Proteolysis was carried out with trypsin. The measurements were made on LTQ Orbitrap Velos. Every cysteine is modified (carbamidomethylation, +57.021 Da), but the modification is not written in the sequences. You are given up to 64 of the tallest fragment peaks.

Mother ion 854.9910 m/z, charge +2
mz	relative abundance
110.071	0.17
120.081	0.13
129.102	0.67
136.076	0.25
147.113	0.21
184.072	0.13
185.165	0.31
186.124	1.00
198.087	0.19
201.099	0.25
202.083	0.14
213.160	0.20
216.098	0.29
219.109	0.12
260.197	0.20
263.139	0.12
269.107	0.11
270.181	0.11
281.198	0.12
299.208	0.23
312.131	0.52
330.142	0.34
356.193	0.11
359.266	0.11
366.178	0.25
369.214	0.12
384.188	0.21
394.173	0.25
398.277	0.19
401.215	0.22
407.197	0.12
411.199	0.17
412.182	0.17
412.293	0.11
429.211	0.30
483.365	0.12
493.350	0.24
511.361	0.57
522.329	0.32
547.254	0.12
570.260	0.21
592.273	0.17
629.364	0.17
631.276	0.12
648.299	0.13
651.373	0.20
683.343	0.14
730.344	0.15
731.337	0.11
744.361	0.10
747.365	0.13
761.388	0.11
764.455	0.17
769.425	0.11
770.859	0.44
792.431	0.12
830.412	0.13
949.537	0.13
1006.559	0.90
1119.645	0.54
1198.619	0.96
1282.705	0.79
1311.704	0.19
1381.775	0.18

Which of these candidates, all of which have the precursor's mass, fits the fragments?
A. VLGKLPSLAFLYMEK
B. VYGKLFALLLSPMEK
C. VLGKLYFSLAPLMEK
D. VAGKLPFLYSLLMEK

Option A, VLGKLPSLAFLYMEK. Matched b and y ions by option: 11 for A, 3 for B, 8 for C and 2 for D.

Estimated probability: 99%
Ion assignments:
imm F 120.081
y1-H2O 129.102
imm Y 136.076
y1 147.113
a2 185.165
b2 213.160
b3 270.181
int. LGK 299.208
int. PSLA 369.214
b4 398.277
y3 407.197
int. LGKL 412.293
a5 483.365
b5-H2O 493.350
b5 511.361
y4 570.260
int. PSLAFL 629.364
y5 683.343
y6 830.412
y10 1198.619
y11 1311.704
Likely co-fragmented peptide: GGSQVYIGNALEYVLK [z=2] - b3 202.083, y2 260.197, b4 330.142, y3 359.266, b5 429.211, y4 522.329, b6 592.273, y5 651.373, y6 764.455, y8 949.537, y9 1006.559, y10 1119.645, y11 1282.705, y12 1381.775